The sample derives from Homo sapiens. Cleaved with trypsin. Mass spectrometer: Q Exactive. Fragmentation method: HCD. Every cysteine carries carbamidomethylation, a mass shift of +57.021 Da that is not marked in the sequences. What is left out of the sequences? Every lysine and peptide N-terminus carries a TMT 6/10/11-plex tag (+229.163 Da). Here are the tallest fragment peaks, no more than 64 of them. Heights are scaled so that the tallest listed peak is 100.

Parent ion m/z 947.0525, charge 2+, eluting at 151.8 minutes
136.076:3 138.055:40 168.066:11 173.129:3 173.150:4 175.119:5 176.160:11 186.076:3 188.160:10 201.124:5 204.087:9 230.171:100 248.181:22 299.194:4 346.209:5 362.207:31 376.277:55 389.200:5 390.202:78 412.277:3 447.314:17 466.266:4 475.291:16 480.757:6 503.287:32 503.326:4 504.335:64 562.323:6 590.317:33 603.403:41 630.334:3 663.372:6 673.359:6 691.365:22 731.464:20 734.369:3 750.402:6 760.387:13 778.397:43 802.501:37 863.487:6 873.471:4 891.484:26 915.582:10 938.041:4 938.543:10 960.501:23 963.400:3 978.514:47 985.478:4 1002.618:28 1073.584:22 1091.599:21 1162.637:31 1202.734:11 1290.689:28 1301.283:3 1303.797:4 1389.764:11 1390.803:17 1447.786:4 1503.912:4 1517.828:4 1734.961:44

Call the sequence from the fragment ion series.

With a charge of 2+, the precursor at m/z 947.0525 amounts to 1892.090 Da as a neutral molecule.

The y series is read from the C-terminus and starts from water plus a proton (19.018):
y1 376.277: +357.259 = K(+229.16)
y2 447.314: +71.037 = A
y3 504.335: +57.021 = G
y4 603.403: +99.068 = V
y5 731.464: +128.061 = Q
y6 802.501: +71.037 = A
y7 915.582: +113.081 = L/I
y8 1002.618: +87.036 = S
y10 1202.734: +200.116 = a gap that could be L/I + S, or T + V
y12 1390.803: +188.069 = a gap that could be G + M, or S + T
What is left from the last y ion to MH+: 502.29 = a gap that could be C(+57.02) + L/I, after taking off the terminal +229.16

b series, reading in from the N-terminus, initial value a proton (1.007):
b1 390.202: +389.195 = C(+57.02) with the terminal +229.16
b2 503.287: +113.085 = L/I
b3 590.317: +87.030 = S
b4 691.365: +101.048 = T
b5 778.397: +87.032 = S
b6 891.484: +113.087 = L/I
b7 978.514: +87.030 = S
b8 1091.599: +113.085 = L/I
b9 1162.637: +71.038 = A
b10 1290.689: +128.052 = Q
b11 1389.764: +99.075 = V
b 1517.828: +128.064 = a gap that could be Q, or A + G
The last b ion falls 357.26 short of MH+ minus water, which corresponds to K(+229.16)

CLSTSLSLAQVGAK matches; calculated mass 1892.081 Da. Note that the steps do not separate L from I.

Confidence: 90%
Fragment assignments:
- 173.129: int(LS-CO)
- 201.124: int(LS)
- 230.171: cleaved tag
- 362.207: a1
- 376.277: y1
- 390.202: b1
- 447.314: y2
- 475.291: a2
- 503.287: b2
- 504.335: y3
- 562.323: a3
- 590.317: b3
- 603.403: y4
- 663.372: a4
- 673.359: b4-H2O
- 691.365: b4
- 731.464: y5
- 750.402: a5
- 760.387: b5-H2O
- 778.397: b5
- 802.501: y6
- 863.487: a6
- 873.471: b6-H2O
- 891.484: b6
- 915.582: y7
- 938.041: p-H2O^2
- 938.543: p-NH3^2
- 960.501: b7-H2O
- 978.514: b7
- 1002.618: y8
- 1073.584: b8-H2O
- 1091.599: b8
- 1162.637: b9
- 1202.734: y10
- 1290.689: b10
- 1389.764: b11
- 1390.803: y12
- 1517.828: b13